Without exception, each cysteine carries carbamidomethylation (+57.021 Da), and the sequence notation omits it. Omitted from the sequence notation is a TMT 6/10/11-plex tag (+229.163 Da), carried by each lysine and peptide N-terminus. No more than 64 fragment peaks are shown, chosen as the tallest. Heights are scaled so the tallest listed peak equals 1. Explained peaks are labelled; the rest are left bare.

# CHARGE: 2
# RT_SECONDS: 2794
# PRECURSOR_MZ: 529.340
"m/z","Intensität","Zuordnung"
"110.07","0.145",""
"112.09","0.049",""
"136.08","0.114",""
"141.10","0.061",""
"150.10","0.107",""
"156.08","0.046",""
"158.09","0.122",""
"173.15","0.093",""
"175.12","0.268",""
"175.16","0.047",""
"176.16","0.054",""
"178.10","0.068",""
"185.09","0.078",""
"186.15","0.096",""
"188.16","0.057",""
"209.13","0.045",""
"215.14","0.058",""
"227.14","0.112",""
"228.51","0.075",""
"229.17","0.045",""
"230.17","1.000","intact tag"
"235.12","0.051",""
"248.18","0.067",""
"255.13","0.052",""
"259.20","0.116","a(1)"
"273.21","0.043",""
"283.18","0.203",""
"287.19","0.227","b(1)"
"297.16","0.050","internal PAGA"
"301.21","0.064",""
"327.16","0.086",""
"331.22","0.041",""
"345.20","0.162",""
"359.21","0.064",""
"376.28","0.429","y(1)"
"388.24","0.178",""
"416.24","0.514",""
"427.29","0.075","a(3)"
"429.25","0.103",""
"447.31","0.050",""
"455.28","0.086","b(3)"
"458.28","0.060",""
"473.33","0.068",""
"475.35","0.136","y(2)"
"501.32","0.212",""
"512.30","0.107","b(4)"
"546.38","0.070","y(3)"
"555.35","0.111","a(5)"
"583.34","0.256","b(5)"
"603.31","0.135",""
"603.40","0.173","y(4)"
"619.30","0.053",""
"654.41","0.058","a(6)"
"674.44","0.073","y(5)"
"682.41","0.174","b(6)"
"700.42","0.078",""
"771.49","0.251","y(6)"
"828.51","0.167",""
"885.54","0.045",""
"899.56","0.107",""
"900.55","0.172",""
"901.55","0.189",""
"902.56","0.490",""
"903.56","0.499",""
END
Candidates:
* GPAGAVK, probability 99%
Mods: only the fixed ones
Chemical formula: C42[13C]8H86N10[15N]2O12
Calculated monoisotopic mass: 1056.6697 Da
Bonds covered: 6 of 6
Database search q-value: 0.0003
Protein: Histone H1 (HHO1, P53551)
Position in protein: 108-114
Neutral mass: 1056.665 Da
Order taken from the database: none

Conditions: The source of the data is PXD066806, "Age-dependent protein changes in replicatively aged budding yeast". Taxon: Saccharomyces cerevisiae. Nuclei isolated with a kit, bead-beaten in urea buffer, reduced, alkylated, methanol/chloroform precipitated, trypsin digested, C18 desalted, TMT labelled and pooled; nano C18 LC, 2 h gradient, Q Exactive HF-X, HCD MS2. Experimental condition: strain: BY4743 (diploid); material: isolated nuclei. Protease: trypsin.